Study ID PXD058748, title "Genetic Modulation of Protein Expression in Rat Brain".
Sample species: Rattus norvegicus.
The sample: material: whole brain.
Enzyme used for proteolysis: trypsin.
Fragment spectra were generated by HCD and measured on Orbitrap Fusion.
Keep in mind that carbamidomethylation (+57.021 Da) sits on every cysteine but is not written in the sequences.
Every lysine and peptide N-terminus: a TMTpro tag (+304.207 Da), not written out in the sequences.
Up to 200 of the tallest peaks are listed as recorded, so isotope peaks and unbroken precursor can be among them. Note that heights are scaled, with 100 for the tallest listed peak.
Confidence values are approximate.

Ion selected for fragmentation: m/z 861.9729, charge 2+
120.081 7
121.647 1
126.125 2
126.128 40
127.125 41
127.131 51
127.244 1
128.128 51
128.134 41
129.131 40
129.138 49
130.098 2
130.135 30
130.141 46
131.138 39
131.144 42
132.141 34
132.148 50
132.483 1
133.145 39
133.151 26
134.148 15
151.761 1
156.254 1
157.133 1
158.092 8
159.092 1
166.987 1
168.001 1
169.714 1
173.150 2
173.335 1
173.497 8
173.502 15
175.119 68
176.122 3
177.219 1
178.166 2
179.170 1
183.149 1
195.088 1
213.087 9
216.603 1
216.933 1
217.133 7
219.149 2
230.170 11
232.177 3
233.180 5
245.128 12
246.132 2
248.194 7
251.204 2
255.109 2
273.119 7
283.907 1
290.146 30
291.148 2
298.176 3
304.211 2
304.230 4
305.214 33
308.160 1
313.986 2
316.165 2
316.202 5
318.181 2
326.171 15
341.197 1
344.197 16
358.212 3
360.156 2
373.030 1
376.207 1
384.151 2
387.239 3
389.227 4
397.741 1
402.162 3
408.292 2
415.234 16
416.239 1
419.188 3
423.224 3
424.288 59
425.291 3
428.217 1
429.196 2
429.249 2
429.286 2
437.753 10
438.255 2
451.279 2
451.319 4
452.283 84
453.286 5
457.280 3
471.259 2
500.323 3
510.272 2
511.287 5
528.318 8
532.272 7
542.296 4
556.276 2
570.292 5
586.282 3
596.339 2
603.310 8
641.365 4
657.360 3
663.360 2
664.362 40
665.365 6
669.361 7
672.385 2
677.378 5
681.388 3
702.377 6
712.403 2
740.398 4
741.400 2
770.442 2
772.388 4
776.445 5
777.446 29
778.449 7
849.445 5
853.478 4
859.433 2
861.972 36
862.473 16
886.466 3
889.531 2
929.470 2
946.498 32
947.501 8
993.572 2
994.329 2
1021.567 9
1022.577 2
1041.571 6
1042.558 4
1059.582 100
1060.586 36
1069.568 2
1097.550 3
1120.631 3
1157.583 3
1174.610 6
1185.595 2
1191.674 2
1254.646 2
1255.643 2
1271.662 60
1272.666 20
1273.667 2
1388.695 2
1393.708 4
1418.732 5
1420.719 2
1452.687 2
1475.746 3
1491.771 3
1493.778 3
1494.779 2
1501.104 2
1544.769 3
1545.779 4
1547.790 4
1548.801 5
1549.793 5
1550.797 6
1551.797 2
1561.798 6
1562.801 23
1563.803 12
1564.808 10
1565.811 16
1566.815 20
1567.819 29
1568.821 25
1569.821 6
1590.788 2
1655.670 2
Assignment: FPDLPFVALEDR
How sure: very high, 99%
Elemental formula: C75[13C]7H124N16[15N]2O22
Calculated monoisotopic mass: 1721.9313 Da
Mass error: -0.0 ppm
Matched intensity: 79%
Backbone bonds with an ion: 11 of 11
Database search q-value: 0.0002
Assignments: 120.081 (immonium F); 126.125 (reporter); 126.128 (reporter); 127.125 (reporter); 127.131 (reporter); 128.128 (reporter); 128.134 (reporter); 129.131 (reporter); 129.138 (reporter); 130.135 (reporter); 130.141 (reporter); 131.138 (reporter); 131.144 (reporter); 132.141 (reporter); 132.148 (reporter); 133.145 (reporter); 133.151 (reporter); 134.148 (reporter); 158.092 (y1-NH3); 175.119 (y1); 176.122 (y1 isotope); 213.087 (internal PD); 217.133 (internal PF-CO); 245.128 (internal PF); 246.132 (internal PF isotope); 273.119 (y2-NH3); 290.146 (y2); 291.148 (y2 isotope); 305.214 (whole tag); 318.181 (internal FVA); 326.171 (internal PDL); 344.197 (internal PFV); 358.212 (internal LPF); 402.162 (y3-NH3); 415.234 (internal PFVA); 416.239 (internal PFVA isotope); 419.188 (y3); 423.224 (internal PDLP); 424.288 (a1); 425.291 (a1 isotope); 429.196 (internal ALED); 452.283 (b1); 453.286 (b1 isotope); 457.280 (internal LPFV); 528.318 (internal PFVAL); 532.272 (y4); 570.292 (internal PDLPF); 586.282 (y5-NH3); 603.310 (y5); 657.360 (internal PFVALE); 664.362 (b3); 665.365 (b3 isotope); 669.361 (internal PDLPFV); 702.377 (y6); 777.446 (b4); 778.449 (b4 isotope); 849.445 (y7); 861.972 (p 2+); 862.473 (p 2+ isotope); 929.470 (y8-NH3); 946.498 (y8); 947.501 (y8 isotope); 993.572 (a6); 1021.567 (b6); 1022.577 (b6 isotope); 1041.571 (y9-H2O); 1042.558 (y9-NH3); 1059.582 (y9); 1060.586 (y9 isotope); 1120.631 (b7); 1157.583 (y10-NH3); 1174.610 (y10); 1191.674 (b8); 1254.646 (y11-NH3); 1255.643 (y11-NH3 isotope); 1271.662 (y11); 1272.666 (y11 isotope); 1273.667 (y11 2nd isotope)